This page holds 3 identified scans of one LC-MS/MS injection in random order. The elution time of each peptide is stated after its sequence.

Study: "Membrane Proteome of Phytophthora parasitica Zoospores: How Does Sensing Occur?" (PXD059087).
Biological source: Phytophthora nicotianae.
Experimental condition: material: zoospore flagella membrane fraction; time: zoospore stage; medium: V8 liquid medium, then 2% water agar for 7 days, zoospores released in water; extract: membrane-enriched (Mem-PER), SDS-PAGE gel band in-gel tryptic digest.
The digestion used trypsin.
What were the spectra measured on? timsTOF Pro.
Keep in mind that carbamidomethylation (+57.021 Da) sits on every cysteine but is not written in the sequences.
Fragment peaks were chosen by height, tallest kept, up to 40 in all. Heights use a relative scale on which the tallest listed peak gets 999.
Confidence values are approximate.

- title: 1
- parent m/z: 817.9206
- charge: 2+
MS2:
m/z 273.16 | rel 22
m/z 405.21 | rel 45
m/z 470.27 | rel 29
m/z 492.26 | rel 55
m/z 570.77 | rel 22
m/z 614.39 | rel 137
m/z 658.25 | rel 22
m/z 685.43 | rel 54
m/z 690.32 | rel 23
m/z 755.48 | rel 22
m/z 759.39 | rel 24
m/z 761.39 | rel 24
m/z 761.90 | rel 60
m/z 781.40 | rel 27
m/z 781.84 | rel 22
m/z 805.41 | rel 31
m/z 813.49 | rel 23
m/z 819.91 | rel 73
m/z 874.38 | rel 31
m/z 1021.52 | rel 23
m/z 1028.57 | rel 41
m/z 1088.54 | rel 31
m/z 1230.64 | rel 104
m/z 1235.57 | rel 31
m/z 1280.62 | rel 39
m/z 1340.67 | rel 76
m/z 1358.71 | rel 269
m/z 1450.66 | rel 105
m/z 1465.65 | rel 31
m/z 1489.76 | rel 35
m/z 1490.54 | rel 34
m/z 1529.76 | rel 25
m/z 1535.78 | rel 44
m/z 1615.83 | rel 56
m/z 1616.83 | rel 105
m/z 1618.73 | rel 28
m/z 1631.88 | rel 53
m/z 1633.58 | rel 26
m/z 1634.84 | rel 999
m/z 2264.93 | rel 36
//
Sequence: LYQSN[Deamidated]TNQAPLSLGK
Certainty: 95%
Other possibilities: -
Assignments:
  405.21 b3
  492.26 b4
  614.39 y6
  685.43 y7
  690.32 b6-H2O
  761.39 y14 2+
  813.49 y8
  1028.57 y10
  1230.64 y12
  1358.71 y13
Elution time: 24.1 minutes

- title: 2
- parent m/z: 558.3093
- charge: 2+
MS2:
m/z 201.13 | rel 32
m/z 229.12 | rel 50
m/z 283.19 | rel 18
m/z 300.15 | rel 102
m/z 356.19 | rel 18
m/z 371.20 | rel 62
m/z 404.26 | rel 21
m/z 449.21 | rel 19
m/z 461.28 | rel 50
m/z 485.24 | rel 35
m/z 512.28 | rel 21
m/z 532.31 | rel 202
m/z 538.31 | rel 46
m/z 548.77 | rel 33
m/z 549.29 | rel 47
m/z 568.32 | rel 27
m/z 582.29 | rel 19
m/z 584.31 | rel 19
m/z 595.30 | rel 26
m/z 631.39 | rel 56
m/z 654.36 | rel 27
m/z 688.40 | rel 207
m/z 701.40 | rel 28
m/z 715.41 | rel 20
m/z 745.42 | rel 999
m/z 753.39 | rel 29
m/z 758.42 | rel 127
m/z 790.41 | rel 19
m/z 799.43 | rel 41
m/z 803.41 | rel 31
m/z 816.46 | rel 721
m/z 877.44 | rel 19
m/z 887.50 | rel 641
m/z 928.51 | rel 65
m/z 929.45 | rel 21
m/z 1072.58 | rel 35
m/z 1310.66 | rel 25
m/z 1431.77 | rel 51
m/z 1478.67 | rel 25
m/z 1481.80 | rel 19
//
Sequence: DLAAGGVAGGISK
Certainty: 99%
Other possibilities: -
Assignments:
  229.12 b2
  300.15 b3
  371.20 b4
  404.26 y4
  461.28 y5
  485.24 b6
  532.31 y6
  584.31 b7
  631.39 y7
  688.40 y8
  745.42 y9
  799.43 y10-NH3
  816.46 y10
  887.50 y11
Elution time: 18.1 minutes

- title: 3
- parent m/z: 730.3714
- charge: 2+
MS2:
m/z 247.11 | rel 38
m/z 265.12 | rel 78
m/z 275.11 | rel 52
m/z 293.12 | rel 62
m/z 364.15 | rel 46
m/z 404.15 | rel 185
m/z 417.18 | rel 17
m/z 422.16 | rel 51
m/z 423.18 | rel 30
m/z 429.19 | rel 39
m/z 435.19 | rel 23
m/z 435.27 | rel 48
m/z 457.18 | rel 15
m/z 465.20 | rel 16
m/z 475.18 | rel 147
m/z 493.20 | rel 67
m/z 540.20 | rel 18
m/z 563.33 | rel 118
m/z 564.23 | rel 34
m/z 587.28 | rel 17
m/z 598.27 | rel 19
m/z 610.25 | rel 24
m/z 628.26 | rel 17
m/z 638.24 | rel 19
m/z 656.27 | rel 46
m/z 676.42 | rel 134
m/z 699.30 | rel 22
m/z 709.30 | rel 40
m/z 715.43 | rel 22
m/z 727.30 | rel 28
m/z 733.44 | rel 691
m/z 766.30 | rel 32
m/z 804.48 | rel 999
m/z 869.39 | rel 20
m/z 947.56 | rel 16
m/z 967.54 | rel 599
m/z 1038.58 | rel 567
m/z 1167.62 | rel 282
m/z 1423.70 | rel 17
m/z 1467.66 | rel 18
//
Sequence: EYEAYAGLQLFR
Certainty: 99%
Other possibilities: -
Assignments:
  265.12 a2
  275.11 b2-H2O
  293.12 b2
  364.15 int(YEA)
  404.15 b3-H2O
  422.16 b3
  435.19 int(EAYA)
  435.27 y3
  465.20 a4
  475.18 b4-H2O
  493.20 b4
  563.33 y4
  628.26 a5
  638.24 b5-H2O
  656.27 b5
  676.42 y5
  699.30 a6
  727.30 b6
  733.44 y6
  766.30 b7-H2O
  804.48 y7
  967.54 y8
  1038.58 y9
  1167.62 y10
Elution time: 34.0 minutes